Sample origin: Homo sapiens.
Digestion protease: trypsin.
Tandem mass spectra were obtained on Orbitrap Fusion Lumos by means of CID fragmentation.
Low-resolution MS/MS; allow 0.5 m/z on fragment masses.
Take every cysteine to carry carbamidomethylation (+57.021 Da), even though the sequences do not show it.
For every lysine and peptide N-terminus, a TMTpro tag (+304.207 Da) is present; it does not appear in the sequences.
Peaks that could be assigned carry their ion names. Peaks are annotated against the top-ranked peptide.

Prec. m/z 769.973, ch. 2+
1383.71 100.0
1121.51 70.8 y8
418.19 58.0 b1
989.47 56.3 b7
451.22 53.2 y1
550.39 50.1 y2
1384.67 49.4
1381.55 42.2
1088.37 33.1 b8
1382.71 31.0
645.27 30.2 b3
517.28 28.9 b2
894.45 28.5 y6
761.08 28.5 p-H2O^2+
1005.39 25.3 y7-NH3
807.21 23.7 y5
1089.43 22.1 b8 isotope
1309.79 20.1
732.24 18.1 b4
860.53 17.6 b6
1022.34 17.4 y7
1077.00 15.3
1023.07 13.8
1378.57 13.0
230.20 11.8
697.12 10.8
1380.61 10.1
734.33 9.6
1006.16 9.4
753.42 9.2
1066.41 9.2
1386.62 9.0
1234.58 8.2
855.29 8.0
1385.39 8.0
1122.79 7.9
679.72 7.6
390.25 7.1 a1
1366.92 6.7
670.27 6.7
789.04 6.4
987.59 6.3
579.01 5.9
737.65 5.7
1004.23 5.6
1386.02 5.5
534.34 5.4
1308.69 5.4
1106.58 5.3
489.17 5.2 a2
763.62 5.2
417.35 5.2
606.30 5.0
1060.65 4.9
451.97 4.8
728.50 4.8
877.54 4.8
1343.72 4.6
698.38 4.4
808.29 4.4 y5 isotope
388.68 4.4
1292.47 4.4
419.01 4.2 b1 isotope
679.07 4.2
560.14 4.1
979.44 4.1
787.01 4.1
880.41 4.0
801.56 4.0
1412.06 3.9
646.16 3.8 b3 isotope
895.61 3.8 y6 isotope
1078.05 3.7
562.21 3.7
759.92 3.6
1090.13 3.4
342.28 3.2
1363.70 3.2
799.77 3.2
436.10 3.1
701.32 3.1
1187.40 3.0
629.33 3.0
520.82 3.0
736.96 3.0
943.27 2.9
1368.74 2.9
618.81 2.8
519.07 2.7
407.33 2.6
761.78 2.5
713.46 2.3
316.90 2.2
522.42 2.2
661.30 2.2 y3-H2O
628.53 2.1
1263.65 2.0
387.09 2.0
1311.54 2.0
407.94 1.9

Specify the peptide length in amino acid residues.
Length: 9 residues.

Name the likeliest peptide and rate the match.
LVQSGAEVK
Certainty: high

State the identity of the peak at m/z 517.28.
m/z 517.28 is identified as b2, representing the first 2 residues (LV), charge 1+.

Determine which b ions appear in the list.
b1, b2, b3, b4, b6, b7 and b8.